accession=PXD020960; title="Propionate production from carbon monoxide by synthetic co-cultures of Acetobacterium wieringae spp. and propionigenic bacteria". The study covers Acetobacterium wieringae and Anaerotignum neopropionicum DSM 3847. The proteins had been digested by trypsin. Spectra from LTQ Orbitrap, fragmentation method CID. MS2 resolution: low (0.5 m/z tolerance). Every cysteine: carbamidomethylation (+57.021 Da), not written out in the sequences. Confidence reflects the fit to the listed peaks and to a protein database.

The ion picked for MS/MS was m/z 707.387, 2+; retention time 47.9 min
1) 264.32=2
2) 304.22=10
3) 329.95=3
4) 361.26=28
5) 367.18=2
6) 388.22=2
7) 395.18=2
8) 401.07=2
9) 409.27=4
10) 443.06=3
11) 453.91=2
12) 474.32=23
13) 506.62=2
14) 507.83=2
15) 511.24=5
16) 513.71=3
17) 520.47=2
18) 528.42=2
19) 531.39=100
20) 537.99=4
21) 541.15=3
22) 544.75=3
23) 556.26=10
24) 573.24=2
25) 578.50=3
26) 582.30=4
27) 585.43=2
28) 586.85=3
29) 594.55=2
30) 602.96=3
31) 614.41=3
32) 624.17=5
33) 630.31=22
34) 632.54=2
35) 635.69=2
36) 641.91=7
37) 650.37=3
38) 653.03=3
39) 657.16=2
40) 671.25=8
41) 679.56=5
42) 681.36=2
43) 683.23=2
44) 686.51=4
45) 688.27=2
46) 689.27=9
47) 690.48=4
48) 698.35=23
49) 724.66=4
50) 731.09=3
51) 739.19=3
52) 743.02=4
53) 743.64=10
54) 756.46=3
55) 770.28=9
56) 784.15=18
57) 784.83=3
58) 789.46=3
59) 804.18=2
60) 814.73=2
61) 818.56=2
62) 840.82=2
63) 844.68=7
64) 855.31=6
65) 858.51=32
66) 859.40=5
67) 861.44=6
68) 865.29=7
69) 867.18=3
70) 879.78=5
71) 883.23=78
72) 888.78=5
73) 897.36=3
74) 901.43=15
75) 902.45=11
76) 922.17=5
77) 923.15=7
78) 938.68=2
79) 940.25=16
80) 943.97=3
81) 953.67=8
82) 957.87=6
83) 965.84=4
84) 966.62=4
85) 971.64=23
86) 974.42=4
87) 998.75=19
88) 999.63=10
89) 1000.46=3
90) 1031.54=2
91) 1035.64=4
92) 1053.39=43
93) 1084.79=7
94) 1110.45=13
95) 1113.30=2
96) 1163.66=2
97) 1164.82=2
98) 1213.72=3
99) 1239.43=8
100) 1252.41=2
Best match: AEELLDLVGLGER
ID confidence: secure, 99%
Modified residues: none; Theoretical neutral mass: 1412.7511 Da; Intensity explained: 58%; Backbone bonds with an ion: 10 of 12; From protein: Methionine import ATP-binding protein MetN (metN_1, A0A136WHD5); Protein positions: 142-154; Neutral mass: 1412.759 Da; Residues the ladder does not order: A1-E2, E12-R13
Marked peaks: 304.22 = y2, 329.95 = b3, 361.26 = y3, 443.06 = b4, 474.32 = y4, 531.39 = y5, 556.26 = b5, 630.31 = y6, 671.25 = b6, 698.35 = p-H2O^2+, 743.64 = y7, 784.15 = b7, 858.51 = y8, 859.40 = y8 iso1, 883.23 = b8, 940.25 = b9, 971.64 = y9, 1053.39 = b10, 1110.45 = b11, 1213.72 = y11